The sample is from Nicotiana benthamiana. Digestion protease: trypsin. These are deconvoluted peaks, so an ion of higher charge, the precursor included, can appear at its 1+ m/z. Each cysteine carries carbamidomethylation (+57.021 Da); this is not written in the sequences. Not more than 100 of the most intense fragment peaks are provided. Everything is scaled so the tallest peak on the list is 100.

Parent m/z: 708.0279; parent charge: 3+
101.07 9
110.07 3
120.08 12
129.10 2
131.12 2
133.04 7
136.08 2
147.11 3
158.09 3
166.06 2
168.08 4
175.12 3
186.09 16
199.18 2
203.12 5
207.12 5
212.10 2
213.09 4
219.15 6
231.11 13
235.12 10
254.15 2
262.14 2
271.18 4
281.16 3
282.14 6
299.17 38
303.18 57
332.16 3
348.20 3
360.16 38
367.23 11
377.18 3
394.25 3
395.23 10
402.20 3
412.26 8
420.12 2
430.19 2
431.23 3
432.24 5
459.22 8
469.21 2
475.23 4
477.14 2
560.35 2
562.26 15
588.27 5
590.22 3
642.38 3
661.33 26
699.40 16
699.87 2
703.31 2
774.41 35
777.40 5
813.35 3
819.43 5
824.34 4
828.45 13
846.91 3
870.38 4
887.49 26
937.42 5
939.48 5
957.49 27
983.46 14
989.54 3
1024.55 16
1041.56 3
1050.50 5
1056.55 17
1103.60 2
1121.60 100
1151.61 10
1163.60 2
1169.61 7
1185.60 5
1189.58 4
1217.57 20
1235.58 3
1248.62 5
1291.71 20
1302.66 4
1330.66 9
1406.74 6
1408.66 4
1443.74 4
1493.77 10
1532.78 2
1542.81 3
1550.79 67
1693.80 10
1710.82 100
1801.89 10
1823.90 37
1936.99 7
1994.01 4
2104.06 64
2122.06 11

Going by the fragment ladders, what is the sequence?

The precursor ion at m/z 708.0279 carries charge 3+, so its neutral mass is 2121.062 Da.

y series (read from the C-terminus; start 19.018, water plus a proton):
y1 175.12: +156.10 = R
y2 303.18: +128.06 = Q
y4 475.23: +172.05 = possibly D + G
y5 562.26: +87.03 = S
y6 661.33: +99.07 = V
y7 774.41: +113.08 = L/I
y8 887.49: +113.08 = L/I
y9 1024.55: +137.06 = H
y10 1121.60: +97.05 = P
y12 1291.71: +170.11 = possibly A + V, or G + L/I
y13 1406.74: +115.03 = D
y14 1493.77: +87.03 = S
y15 1550.79: +57.02 = G
y16 1710.82: +160.03 = C(+57.02)
y17 1823.90: +113.08 = L/I
y18 1936.99: +113.09 = L/I
y19 1994.01: +57.02 = G
From the end of the y ladder to the whole peptide (MH+): 128.06 = Q

b ladder from the N-terminus, baseline proton = 1.007:
b2 186.09: +185.08 = possibly A + N, or G + Q
b3 299.17: +113.08 = L/I
b4 412.26: +113.09 = L/I
b 1235.58: +823.32 = a gap of unknown composition

So far the sequence reads QGLLCGSD[170.11]PHLLVS[172.05]QR, with masses in place of the unread parts. Each L may be isoleucine.

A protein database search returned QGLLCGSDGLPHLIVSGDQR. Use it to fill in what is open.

GL accounts for the 170.11 gap (calc. 170.106).
GD accounts for the 172.05 gap (calc. 172.048).
Calculated mass 2121.064 Da; observed 2121.062 Da.

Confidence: secure, 99%
Identified fragments:
* 101.07 = a1
* 110.07 = immonium H
* 133.04 = immonium C(cam)
* 158.09 = a2
* 168.08 = b2-H2O
* 175.12 = y1
* 186.09 = b2
* 207.12 = internal PH-CO
* 235.12 = internal PH
* 271.18 = a3
* 281.16 = b3-H2O
* 282.14 = b3-NH3
* 299.17 = b3
* 303.18 = y2
* 348.20 = internal LPH
* 394.25 = b4-H2O
* 395.23 = b4-NH3
* 412.26 = b4
* 420.12 = internal CGSD
* 475.23 = y4
* 560.35 = internal PHLIV
* 562.26 = y5
* 661.33 = y6
* 774.41 = y7
* 813.35 = b8-H2O
* 846.91 = y16-H2O^2
* 870.38 = b9-H2O
* 887.49 = y8
* 983.46 = b10-H2O
* 1024.55 = y9
* 1103.60 = y10-H2O
* 1121.60 = y10
* 1217.57 = b12-H2O
* 1235.58 = b12
* 1291.71 = y12
* 1330.66 = b13-H2O
* 1406.74 = y13
* 1443.74 = b14-H2O
* 1493.77 = y14
* 1532.78 = y15-H2O
* 1542.81 = b15-H2O
* 1550.79 = y15
* 1693.80 = y16-NH3
* 1710.82 = y16
* 1801.89 = b18-H2O
* 1823.90 = y17
* 1936.99 = y18
* 1994.01 = y19
* 2122.06 = p